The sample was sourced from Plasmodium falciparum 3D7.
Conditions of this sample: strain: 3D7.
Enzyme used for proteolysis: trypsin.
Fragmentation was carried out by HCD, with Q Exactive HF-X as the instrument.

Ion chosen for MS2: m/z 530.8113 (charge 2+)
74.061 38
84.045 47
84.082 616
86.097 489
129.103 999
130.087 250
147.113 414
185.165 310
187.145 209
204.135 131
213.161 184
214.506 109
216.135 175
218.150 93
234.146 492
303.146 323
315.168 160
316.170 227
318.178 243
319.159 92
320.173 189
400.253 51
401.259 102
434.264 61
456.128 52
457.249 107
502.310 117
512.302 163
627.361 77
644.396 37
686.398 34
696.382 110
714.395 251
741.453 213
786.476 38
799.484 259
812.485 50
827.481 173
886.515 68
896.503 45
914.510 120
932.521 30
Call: YRPPLSLSK - 99%
Modified residues: none | Monoisotopic mass: 1059.6077 Da | Explained intensity: 68% | Backbone bonds with an ion: 6 of 8 | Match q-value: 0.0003 | Neutral mass: 1059.608 Da | Stretches of unproven order: Y1-R2, P4-L5
Explained peaks: 84.08 imm. K-17, 86.10 imm. L/I, 129.10 y1-18, 130.09 y1-17, 147.11 y1, 216.14 y2-18, 234.15 y2, 303.15 b2-17, 320.17 b2, 434.26 y4, 627.36 b5, 644.40 y6, 686.40 a6, 696.38 b6-18, 714.40 b6, 741.45 y7, 799.48 a7, 827.48 b7, 886.52 a8, 896.50 b8-18, 914.51 b8